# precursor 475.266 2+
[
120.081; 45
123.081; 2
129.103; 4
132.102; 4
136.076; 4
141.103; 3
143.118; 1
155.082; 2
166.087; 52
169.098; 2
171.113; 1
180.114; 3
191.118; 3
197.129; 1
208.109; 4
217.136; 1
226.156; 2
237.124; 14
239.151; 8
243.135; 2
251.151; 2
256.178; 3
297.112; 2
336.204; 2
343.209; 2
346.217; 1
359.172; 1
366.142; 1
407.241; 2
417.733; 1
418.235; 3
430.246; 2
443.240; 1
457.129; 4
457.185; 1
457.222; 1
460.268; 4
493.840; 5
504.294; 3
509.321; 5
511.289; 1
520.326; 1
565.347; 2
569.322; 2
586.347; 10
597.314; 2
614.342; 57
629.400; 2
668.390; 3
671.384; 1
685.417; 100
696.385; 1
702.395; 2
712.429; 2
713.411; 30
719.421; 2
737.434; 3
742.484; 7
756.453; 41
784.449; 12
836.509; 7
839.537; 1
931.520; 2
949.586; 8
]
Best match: VRFGPGVAF
Conf.: near certain
Mods: none
Calculated mass: 948.5181 Da
Bonds covered: 5 of 8
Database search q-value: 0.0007
Protein: Keratin, type I cytoskeletal 19 (KRT19, P08727)
Position in protein: 23-31
Protein's organism: Homo sapiens
Observed mass: 948.517 Da
Assigned peaks: 166.087 y1+, 237.124 y2+, 256.178 b2+, 460.268 b4+, 614.342 b6+, 713.411 b7+, 784.449 b8+, 239.151 b2-NH3+, 443.240 b4-NH3+, 597.314 b6-NH3+, 696.385 b7-NH3+, 586.347 a6+, 685.417 a7+, 756.453 a8+, 143.118 VA-CO internal, 155.082 GP internal, 171.113 VA internal, 359.172 FGPG internal, 120.081 Imm-F

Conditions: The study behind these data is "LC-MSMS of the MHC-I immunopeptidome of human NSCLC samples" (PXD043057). The origin of the sample is Homo sapiens. Sample conditions: material: lung tumor tissue; clinical group: non-small cell lung carcinoma; extract: MHC class I immunoprecipitation (W6/32), eluted peptides. Digestion protocol: none (no protease). Instrument = orbitrap.